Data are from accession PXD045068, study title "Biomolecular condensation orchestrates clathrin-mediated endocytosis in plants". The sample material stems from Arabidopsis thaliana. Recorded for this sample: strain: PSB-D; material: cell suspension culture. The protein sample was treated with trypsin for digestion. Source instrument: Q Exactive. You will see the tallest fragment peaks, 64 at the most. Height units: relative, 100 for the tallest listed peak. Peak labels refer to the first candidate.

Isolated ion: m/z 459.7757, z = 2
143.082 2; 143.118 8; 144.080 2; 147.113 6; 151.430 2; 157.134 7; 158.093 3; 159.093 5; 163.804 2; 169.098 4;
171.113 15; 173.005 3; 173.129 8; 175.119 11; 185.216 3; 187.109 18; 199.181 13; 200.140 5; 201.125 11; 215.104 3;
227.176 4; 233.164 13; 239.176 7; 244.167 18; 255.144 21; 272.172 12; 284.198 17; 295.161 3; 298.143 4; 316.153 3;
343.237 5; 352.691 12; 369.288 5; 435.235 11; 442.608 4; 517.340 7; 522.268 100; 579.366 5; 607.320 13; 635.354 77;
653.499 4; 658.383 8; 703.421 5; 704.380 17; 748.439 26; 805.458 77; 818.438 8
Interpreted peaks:
  143.118 a2
  158.093 y1-NH3
  171.113 b2
  173.129 int(LS-CO)
  175.119 y1
  199.181 int(LL-CO)
  201.125 int(LS)
  227.176 int(LL)
  255.144 y2-NH3
  272.172 y2
  284.198 b3
  435.235 y3
  522.268 y4
  635.354 y5
  748.439 y6
  805.458 y7
Putative peptide: LGLLSYPR
Conf.: high, 99%
Modifications: none
Calculated mass: 917.5335 Da
Neutral mass: 917.537 Da
Residues whose order the peaks leave open: none